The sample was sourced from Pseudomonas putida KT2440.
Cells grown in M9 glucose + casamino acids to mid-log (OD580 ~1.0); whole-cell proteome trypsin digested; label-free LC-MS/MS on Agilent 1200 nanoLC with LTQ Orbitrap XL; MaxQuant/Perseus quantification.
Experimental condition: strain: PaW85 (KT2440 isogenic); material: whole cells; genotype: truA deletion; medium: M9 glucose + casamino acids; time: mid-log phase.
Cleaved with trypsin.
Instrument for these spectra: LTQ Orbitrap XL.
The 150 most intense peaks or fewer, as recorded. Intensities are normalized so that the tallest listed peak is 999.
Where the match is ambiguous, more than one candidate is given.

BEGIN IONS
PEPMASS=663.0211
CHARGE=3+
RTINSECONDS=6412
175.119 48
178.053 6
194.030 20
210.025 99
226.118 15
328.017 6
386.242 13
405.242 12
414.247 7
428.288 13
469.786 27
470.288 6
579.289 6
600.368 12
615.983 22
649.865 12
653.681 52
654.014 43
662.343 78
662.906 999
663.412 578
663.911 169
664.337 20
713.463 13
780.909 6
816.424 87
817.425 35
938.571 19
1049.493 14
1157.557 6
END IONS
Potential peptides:
#1 RLQASM[+15.9949]TMNPQLTAPIAK (confidence 0.30)
#2 RLQASMTM[+15.9949]NPQLTAPIAK (confidence 0.25)
These differ only in where the modification sits.
Measured neutral mass: 1986.041 Da
Ions assigned, taking the likeliest candidate: 428.288 -> y4, 469.786 -> y9^2+, 470.288 -> y9^2+ iso1, 600.368 -> y6, 713.463 -> y7, 938.571 -> y9, 1049.493 -> b9